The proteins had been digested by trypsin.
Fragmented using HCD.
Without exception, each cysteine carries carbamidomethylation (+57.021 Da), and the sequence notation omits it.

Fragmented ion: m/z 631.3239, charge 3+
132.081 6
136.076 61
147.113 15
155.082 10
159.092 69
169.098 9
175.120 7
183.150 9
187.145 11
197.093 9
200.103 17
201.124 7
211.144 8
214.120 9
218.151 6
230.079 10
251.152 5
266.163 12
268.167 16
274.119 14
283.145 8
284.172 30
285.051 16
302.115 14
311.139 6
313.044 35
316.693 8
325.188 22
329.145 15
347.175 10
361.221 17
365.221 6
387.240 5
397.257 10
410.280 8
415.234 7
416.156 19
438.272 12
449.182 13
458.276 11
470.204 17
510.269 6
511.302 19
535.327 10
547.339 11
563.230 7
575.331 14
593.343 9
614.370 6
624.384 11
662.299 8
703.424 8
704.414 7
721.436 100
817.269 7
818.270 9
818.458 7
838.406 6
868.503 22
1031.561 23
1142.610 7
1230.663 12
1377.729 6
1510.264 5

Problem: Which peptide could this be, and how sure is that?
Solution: VNDWFAQYFPINLHK
Match confidence: 99%

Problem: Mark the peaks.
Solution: 721.436 [y6]; 159.092 [immonium W]; 136.076 [immonium Y]; 284.172 [y2]; 1031.561 [y8]; 868.503 [y7]; 325.188 [int PIN]; 511.302 [y4]; 416.156 [int NDW]; 200.103 [int AQ]; 361.221 [y6(2+)]; 329.145 [b3]; 147.113 [y1]; 575.331 [int PINLH]; 274.119 [int DW-28]; 302.115 [int DW]; 449.182 [int DWF]; 1230.663 [y10]; 266.163 [y2-18]; 438.272 [int PINL]; 624.384 [y5]; 230.079 [int ND]; 397.257 [y3]; 183.150 [int PI-28]; 197.093 [b2-17]; 214.120 [b2]; 662.299 [b5]; 211.144 [int PI]; 704.414 [y6-17]; 1142.610 [y9-17]; 311.139 [b3-18]; 1377.729 [y11]; 251.152 [int LH]